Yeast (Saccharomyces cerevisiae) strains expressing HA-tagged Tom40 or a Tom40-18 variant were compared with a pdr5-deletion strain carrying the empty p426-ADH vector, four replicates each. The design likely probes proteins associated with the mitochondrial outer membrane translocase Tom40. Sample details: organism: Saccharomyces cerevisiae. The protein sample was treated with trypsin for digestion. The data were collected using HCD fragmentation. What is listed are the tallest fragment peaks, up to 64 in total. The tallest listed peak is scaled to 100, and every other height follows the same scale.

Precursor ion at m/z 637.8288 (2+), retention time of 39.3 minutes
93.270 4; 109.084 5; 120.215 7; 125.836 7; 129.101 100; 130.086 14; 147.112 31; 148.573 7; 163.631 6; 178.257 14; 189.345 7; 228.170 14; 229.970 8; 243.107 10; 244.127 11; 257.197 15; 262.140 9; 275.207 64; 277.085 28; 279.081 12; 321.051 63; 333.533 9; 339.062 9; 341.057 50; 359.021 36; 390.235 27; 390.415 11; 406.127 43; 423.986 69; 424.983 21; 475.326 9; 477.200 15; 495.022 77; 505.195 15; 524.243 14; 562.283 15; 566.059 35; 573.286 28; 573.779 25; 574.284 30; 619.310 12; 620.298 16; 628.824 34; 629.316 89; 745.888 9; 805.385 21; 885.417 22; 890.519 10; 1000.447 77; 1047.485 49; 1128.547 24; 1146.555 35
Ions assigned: 147.112: y1 +K, 275.207: y2 +K, 390.235: y3 +D, 562.283: y5 +GD, 805.385: y7 +GW, 1047.485: y9 +NQ, 524.243: y9++, 1146.555: y10 +V, 573.779: y10++, 228.170: b2 +KV, 885.417: b8, 1000.447: b9 +D, 1128.547: b10 +K, 129.101: y1-H2O, 130.086: y1-NH3, 257.197: y2-H2O, 628.824: precursor-H2O++, 629.316: precursor-NH3++, 243.107: internal NQ, 244.127: internal DK, 574.284: y10++ M+1
Proposed sequence: KVNQGWGDDKK
Confidence in the match: almost certain, 99%
Formula: C55H87N17O18
Theoretical neutral mass: 1273.6415 Da
Mass error: +1.2 ppm
Residues whose order the peaks leave open: N3-Q4, G5-W6, G7-D8